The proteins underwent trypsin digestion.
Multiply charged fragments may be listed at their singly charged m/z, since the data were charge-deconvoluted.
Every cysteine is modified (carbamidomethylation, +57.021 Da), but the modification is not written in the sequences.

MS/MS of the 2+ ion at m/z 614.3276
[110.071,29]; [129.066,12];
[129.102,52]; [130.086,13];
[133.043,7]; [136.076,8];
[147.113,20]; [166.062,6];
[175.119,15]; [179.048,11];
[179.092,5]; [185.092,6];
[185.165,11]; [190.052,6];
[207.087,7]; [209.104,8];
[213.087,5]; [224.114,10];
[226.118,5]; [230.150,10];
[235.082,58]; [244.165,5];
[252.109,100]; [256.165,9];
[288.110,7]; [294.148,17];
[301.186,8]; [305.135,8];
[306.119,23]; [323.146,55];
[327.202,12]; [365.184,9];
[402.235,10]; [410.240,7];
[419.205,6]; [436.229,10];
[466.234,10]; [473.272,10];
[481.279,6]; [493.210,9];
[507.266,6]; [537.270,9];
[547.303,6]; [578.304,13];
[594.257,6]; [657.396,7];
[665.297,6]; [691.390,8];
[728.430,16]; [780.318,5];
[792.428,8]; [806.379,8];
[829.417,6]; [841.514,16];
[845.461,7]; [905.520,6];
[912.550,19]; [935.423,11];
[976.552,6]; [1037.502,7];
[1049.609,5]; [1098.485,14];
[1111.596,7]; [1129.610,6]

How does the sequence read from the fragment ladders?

In neutral form, the 2+ precursor at m/z 614.3276 has a mass of 1226.641 Da.

y-ion series, C-terminus onward, starting at 19.018 (water plus a proton):
y1 147.113: +128.095 = K
y2 294.148: +147.035 = M(+15.99)
y3 365.184: +71.036 = A
y4 466.234: +101.050 = T
y5 537.270: +71.036 = A
y ion 792.428: +255.158 = a gap that fits R + V (order open)
y ion 976.552: +184.124 = a gap that fits A + L/I (order open)
Whole peptide (MH+) minus the last y ion: 251.10 = a gap that fits H + N (order open)

From the N-terminus, the b series, with one proton (1.007) as its origin:
b2 252.109: +251.102 = a gap that fits H + N (order open)
b3 323.146: +71.037 = A
b4 436.229: +113.083 = L/I
b5 507.266: +71.037 = A
b6 578.304: +71.038 = A
b7 691.390: +113.086 = L/I

From these steps alone: <251.102>ALAALATAM(+15.99)K. L stands for leucine or isoleucine, which have the same mass.

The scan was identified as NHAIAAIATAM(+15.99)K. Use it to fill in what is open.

- NH: calculated 251.102, observed 251.102
The peptide's calculated mass is 1226.644 Da.

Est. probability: 99%
Marked peaks: 110.07 = imm. H | 129.10 = y1-H2O | 130.09 = y1-NH3 | 147.11 = y1 | 209.10 = int. HA | 224.11 = a2 | 230.15 = y2-CH4SO | 235.08 = b2-NH3 | 252.11 = b2 | 256.17 = int. AIA | 294.15 = y2 | 301.19 = y3-CH4SO | 305.14 = b3-H2O | 306.12 = b3-NH3 | 323.15 = b3 | 327.20 = int. AIAA | 365.18 = y3 | 402.24 = y4-CH4SO | 419.21 = b4-NH3 | 436.23 = b4 | 466.23 = y4 | 473.27 = y5-CH4SO | 507.27 = b5 | 537.27 = y5 | 578.30 = b6 | 657.40 = y7-CH4SO | 691.39 = b7 | 728.43 = y8-CH4SO | 792.43 = y8 | 841.51 = y9-CH4SO | 845.46 = b9-H2O | 912.55 = y10-CH4SO | 976.55 = y10 | 1049.61 = y11-CH4SO